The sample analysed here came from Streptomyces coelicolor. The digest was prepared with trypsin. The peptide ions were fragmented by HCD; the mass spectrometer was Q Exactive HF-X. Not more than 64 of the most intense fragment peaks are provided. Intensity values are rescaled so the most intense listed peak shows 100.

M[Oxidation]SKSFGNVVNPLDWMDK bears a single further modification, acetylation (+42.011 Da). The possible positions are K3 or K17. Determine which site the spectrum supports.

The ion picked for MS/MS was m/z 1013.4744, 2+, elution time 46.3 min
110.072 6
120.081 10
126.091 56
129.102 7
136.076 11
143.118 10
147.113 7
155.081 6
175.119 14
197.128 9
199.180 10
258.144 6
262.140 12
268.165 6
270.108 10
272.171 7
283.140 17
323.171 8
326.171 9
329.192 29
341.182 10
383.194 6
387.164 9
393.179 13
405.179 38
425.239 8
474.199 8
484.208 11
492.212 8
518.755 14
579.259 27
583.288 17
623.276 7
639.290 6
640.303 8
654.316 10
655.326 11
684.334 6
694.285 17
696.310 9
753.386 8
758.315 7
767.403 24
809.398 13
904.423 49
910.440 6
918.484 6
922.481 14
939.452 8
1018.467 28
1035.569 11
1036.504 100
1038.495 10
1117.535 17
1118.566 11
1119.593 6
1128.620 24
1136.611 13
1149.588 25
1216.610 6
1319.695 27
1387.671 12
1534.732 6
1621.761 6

A modification at K3 accounts for b3 at 405.179, y7 at 904.423 and y8 at 1018.467, whereas one at K17 does not. Answer: K3 (M[Oxidation]SK[Acetyl]SFGNVVNPLDWMDK).

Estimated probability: 99%
Peak identities: 120.081 imm. F, 126.091 imm. K(ac)-NH3, 129.102 y1-H2O, 143.118 imm. K(ac), 147.113 y1, 262.140 y2, 326.171 internal PLD, 341.182 b3-CH4SO, 387.164 b3-H2O, 393.179 y3, 405.179 b3, 474.199 b4-H2O, 492.212 b4, 579.259 y4, 694.285 y5, 696.310 b6, 758.315 internal PLDWMD, 904.423 y7, 1018.467 y8, 1117.535 y9, 1216.610 y10, 1387.671 y12, 1534.732 y13, 1621.761 y14